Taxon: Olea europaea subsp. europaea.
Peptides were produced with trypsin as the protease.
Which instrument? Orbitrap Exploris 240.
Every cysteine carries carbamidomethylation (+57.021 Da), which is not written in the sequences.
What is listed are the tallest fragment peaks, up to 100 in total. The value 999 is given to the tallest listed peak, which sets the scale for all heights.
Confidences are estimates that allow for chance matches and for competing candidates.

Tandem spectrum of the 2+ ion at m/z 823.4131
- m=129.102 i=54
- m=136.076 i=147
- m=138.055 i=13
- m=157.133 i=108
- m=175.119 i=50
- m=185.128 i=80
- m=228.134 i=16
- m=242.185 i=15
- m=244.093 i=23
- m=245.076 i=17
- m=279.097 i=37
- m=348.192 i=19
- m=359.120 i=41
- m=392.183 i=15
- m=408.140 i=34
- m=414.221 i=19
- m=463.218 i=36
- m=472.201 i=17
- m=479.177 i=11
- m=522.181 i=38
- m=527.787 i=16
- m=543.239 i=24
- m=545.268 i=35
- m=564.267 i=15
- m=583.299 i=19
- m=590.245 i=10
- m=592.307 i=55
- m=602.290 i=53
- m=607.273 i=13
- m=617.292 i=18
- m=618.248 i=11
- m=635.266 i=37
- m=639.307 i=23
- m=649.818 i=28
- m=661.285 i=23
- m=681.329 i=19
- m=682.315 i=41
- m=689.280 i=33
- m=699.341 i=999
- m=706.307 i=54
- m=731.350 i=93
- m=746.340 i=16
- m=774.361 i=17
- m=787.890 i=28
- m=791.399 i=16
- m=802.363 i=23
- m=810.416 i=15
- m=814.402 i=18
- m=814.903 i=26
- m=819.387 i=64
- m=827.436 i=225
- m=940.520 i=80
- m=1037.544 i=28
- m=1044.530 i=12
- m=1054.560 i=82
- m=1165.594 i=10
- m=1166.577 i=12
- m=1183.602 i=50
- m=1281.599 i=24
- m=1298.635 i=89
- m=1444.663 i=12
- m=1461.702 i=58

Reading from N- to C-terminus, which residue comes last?
It is arginine (R).

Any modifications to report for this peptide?
No, nothing to report.

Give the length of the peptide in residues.
Number of residues: 15.

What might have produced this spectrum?
ALYDENLKPGPGSER, probability 0.99

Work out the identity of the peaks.
imm. Y 136.076 | a2+ 157.133 | y1+ 175.119 | b2+ 185.128 | int(NL) 228.134 | int(LK) 242.185 | int(EN) 244.093 | int(DE) 245.076 | int(YD) 279.097 | b3+ 348.192 | int(DEN) 359.120 | int(LYD) 392.183 | int(YDE) 408.140 | y8++ 414.221 | b4+ 463.218 | int(DENL) 472.201 | int(YDEN) 522.181 | y10++ 527.787 | y5+ 545.268 | y11-H2O++ 583.299 | y11++ 592.307 | y6+ 602.290 | y12++ 649.818 | y7-H2O+ 681.329 | y7-NH3+ 682.315 | b6-NH3+ 689.280 | y7+ 699.341 | b6+ 706.307 | y13++ 731.350 | y14++ 787.890 | b7-NH3+ 802.363 | y8-NH3+ 810.416 | precursor-H2O++ 814.402 | precursor-NH3++ 814.903 | b7+ 819.387 | y8+ 827.436 | y9+ 940.520 | y10-NH3+ 1037.544 | b9+ 1044.530 | y10+ 1054.560 | y11-H2O+ 1165.594 | y11-NH3+ 1166.577 | y11+ 1183.602 | y12-NH3+ 1281.599 | y12+ 1298.635 | y13-NH3+ 1444.663 | y13+ 1461.702

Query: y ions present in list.
y1, y5, y6, y7, y8, y9, y10, y11, y12, y13 and y14.

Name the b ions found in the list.
b2, b3, b4, b6, b7 and b9.

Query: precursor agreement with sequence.
Calc. m/z 823.4127, error +0.5 ppm.

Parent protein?
glucan endo-1,3-beta-D-glucosidase (OLEA9_A035282, A0A8S0Q9V1), residues 314 to 328; the same sequence is also encoded elsewhere (other genes: 1).